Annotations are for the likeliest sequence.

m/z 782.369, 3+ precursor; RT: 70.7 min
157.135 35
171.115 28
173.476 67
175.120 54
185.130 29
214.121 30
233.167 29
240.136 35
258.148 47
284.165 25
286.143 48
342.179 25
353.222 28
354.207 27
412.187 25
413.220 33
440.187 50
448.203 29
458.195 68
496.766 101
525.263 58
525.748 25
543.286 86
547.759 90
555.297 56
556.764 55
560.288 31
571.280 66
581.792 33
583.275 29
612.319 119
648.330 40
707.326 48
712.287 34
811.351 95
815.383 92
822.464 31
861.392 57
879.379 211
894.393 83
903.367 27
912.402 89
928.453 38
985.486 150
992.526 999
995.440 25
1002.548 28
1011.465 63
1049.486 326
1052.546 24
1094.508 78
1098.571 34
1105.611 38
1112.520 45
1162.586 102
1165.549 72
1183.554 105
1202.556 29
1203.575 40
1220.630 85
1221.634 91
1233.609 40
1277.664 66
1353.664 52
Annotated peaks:
y3 413.220
y4 560.288
y5 707.326
y7 879.379
y7 2+ 440.187
y9 1049.486
y10 2+ 581.792
y11 1233.609
b2 185.130
b6 712.287
b7 811.351
b8 912.402
b9 1011.465
b10 1112.520
b10 2+ 556.764
b11 1183.554
b13 1353.664
y2-H2O 258.148
y7-CH4SO 815.383
y9-CH4SO 985.486
y10-CH4SO 1098.571
b8-H2O 894.393
b10-H2O 1094.508
b10-H2O 2+ 547.759
b11-H2O 1165.549
b11-H2O 2+ 583.275
a2 157.135
internal IGD 286.143
Shortlist:
#1 ALC(+58.01)NHDVTVTAIGIGDM(+15.99)FHEK	99%
Modifications: carboxymethylation on C3 and oxidation on M17
Explained intensity: 44%
Bond coverage: 13 of 20
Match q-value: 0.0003
Order not fixed by the main ion series: A1-L2, C3-D6, G15-D16, H19-K21

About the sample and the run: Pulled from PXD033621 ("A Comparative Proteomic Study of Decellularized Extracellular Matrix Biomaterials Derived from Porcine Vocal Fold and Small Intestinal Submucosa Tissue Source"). Organism: Sus scrofa. The sample: material: small intestinal submucosa; treatment: decellularized (commercial). Peptides were generated by digestion with trypsin. The mass spectrometer was Orbitrap Fusion.